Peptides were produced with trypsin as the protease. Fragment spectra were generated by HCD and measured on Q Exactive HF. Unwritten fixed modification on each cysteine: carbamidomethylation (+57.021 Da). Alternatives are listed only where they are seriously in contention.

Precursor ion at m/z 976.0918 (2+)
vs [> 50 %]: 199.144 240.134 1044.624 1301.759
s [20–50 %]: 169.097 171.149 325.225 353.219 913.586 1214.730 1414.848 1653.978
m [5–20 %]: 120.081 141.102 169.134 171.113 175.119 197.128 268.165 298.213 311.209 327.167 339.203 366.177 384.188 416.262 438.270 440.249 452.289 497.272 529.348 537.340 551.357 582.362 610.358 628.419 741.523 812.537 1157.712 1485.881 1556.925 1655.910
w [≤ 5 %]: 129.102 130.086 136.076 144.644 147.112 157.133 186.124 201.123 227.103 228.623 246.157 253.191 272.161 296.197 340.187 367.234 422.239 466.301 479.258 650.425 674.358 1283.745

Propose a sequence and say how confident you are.
VVVPAAISGIMTAIVLGLAR (prob. 99%)

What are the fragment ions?
y1 at 175.119 | y2 at 246.157 | y4 at 416.262 | y5 at 529.348 | y6 at 628.419 | y8 at 812.537 | y9 at 913.586 | y10 at 1044.624 | y11 at 1157.712 | y12 at 1214.730 | y13 at 1301.759 | y14 at 1414.848 | y15 at 1485.881 | y16 at 1556.925 | y17 at 1653.978 | b2 at 199.144 | b3 at 298.213 | b5 at 466.301 | b6 at 537.340 | b7 at 650.425 | y13-H2O at 1283.745 | a2 at 171.149 | PA-CO internal at 141.102 | PA internal at 169.097 | VP-CO internal at 169.134 | GI internal at 171.113 | VP internal at 197.128 | IS internal at 201.123 | PAA internal at 240.134 | VPA internal at 268.165 | AIS internal at 272.161 | VVP internal at 296.197 | VPAA internal at 339.203 | PAAI internal at 353.219 | VVPA internal at 367.234 | PAAIS internal at 440.249 | PAAISG internal at 497.272

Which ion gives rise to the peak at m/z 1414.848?
Identity of m/z 1414.848: y14 - the last 14 residues (ISGIMTAIVLGLAR), charge 1+.

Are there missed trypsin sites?
It has none.

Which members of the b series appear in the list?
b2, b3, b5, b6 and b7.

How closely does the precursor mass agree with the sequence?
Calculated m/z 976.0923 implies an error of -0.5 ppm.